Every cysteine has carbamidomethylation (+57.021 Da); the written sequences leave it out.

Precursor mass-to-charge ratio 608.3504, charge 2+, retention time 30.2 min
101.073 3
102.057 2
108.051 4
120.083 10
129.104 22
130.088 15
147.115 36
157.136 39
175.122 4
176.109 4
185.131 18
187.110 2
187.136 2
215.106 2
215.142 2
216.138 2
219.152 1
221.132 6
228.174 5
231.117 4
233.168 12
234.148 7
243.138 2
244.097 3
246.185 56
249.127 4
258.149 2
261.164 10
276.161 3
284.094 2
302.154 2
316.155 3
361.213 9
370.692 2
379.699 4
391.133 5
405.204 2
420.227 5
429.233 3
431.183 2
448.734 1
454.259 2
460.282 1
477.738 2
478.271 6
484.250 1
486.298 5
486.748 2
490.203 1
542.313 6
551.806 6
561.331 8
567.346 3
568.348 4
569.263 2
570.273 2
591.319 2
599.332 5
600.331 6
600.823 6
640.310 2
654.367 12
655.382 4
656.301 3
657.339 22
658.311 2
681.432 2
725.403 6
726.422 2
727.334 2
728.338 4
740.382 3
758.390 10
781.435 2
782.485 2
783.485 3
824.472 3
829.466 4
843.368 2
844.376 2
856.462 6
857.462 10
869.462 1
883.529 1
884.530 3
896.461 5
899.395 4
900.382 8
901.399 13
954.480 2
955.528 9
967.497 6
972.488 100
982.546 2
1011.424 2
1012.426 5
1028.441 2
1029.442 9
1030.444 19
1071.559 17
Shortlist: {"LFVEKDHISK": "very high"}
PTMs: none; Formula: C56H90N14O16; Theoretical neutral mass: 1214.6659 Da; Error: +16.7 ppm; Share of listed intensity explained: 21%; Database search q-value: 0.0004; Measured neutral mass: 1214.686 Da
Fragment annotation: 147.115: y1 +K | 234.148: y2 +S | 856.462: y7 | 955.528: y8 +V | 478.271: y8(2+) | 551.806: y9(2+) +F | 261.164: b2 +LF | 869.462: b7 | 982.546: b8 +I | 129.104: y1-18 | 130.088: y1-17 | 216.138: y2-18 | 233.168: a2 | 102.057: Imm-E | 120.083: Imm-F
Probable second peptide in the scan: NEM(ox)VAPAPVDR/2 at m/z 607.81, with 175.122: y1 | 244.097: b2 | 391.133: b3 | 490.203: b4 | 654.367: y6 | 725.403: y7 | 824.472: y8

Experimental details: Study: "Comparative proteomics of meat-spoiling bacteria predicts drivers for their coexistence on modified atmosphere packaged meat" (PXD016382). Experimental condition: material: bacterial cells; medium: meat simulation medium; time: exponential growth phase. Cleaved with trypsin. Acquired on Q Exactive HF-X with HCD.